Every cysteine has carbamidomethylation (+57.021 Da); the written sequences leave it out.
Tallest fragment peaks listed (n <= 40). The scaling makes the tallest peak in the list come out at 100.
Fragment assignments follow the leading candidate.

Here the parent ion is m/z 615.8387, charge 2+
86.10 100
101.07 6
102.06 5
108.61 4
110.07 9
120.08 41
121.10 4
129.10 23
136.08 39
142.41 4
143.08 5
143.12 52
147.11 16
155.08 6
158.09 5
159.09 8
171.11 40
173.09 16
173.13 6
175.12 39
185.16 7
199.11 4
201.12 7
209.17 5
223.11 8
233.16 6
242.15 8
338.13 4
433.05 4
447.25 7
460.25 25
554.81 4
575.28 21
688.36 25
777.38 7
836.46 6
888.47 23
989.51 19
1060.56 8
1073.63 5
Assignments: y1 (175.12) | y4 (460.25) | y5 (575.28) | y6 (688.36) | y8 (888.47) | y9 (989.51) | y10 (1060.56) | b2 (171.11) | b3 (242.15) | y1-NH3 (158.09) | a2 (143.12) | internal-AT-H2O (155.08) | internal-AT (173.09) | internal-SL-CO (173.13) | internal-SL (201.12) | Imm-L/I (86.10)
Candidate: GIATSLIDLGDR (prob. 99%)
Elemental formula: C52H91N15O19
Intensity explained: 64%
Backbone bonds with an ion: 7 of 11
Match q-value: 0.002
Observed mass: 1229.663 Da
Termini: one end was not made by the enzyme
Order not fixed by the main ion series: G1-I2, S5-L6, L9-D11

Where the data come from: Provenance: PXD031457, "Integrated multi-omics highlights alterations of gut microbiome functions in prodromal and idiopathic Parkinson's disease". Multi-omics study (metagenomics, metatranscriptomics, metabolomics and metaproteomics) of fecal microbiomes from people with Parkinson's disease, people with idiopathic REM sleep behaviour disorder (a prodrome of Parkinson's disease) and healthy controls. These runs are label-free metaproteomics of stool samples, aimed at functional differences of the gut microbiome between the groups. Experimental condition: organism: human gut metagenome; material: feces. The protein sample was treated with trypsin for digestion. Measurements were performed with Q Exactive HF as the instrument.